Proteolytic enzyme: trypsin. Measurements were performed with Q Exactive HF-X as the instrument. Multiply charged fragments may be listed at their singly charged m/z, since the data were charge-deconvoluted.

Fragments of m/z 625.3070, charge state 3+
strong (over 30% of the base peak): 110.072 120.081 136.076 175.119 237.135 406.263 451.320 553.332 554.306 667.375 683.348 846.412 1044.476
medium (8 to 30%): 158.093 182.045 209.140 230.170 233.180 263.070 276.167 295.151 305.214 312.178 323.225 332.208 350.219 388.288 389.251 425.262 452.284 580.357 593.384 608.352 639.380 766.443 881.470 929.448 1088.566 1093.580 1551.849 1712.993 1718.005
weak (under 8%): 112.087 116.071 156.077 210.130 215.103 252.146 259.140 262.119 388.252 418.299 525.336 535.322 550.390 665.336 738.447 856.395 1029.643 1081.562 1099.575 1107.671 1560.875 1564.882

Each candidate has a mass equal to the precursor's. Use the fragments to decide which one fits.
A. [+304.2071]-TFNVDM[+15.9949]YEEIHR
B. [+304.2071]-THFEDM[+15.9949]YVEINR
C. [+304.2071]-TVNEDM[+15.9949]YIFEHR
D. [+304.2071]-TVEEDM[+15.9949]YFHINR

A
b and y ions with a match: 11 for A, 2 for B, 3 for C and 2 for D.

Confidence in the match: 99%
Explained peaks:
175.119 y1
667.375 b3
110.072 imm H
406.263 b1
120.081 imm F
846.412 y6
683.348 y5
136.076 imm Y
553.332 b2
1044.476 y8-CH4SO
554.306 y4
305.214 cleaved tag
929.448 y7-CH4SO
881.470 b5
425.262 y3
312.178 y2
766.443 b4
295.151 y2-NH3
639.380 a3
263.070 DM[+15.9949] internal
158.093 y1-NH3
665.336 y5-H2O
112.087 imm R-NH3
525.336 a2
262.119 FN internal
738.447 a4
215.103 VD internal
535.322 b2-H2O